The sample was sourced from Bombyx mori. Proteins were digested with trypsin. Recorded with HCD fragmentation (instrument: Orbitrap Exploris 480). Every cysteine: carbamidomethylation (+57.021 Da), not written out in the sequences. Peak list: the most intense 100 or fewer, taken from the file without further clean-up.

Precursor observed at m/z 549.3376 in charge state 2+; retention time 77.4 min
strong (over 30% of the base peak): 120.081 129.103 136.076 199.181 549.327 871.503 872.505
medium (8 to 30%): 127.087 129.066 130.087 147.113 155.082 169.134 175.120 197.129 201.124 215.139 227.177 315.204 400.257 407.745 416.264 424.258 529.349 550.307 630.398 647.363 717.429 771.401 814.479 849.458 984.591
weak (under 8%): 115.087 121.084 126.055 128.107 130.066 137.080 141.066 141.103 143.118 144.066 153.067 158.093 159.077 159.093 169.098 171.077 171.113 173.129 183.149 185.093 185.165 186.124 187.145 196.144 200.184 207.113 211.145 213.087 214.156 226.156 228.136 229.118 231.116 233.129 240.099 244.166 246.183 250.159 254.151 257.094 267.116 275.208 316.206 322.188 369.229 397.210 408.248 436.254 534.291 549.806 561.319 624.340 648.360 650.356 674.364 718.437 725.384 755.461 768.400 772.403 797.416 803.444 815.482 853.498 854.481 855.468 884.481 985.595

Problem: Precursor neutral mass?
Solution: The neutral mass is 1096.661 Da, from (m/z − 1.00728) × 2.

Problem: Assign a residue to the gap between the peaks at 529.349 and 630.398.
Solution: The residue matching the gap of 101.049 is threonine (T), residue mass 101.048.

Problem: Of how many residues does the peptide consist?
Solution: A total of 10 residues.

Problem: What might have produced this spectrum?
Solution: ILGPSTLIQR, probability 99%

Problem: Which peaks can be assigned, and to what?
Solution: 175.120 = y1 +R, 416.264 = y3 +IQ, 529.349 = y4 +L, 630.398 = y5 +T, 717.429 = y6 +S, 814.479 = y7 +P, 407.745 = y7²⁺, 871.503 = y8 +G, 436.254 = y8²⁺, 984.591 = y9 +L, 227.177 = b2 +IL, 158.093 = y1-NH3, 853.498 = y8-H2O, 854.481 = y8-NH3, 199.181 = a2, 200.184 = a2+i, 408.248 = y7²⁺+i, 718.437 = y6+i, 815.482 = y7+i, 872.505 = y8+i, 985.595 = y9+i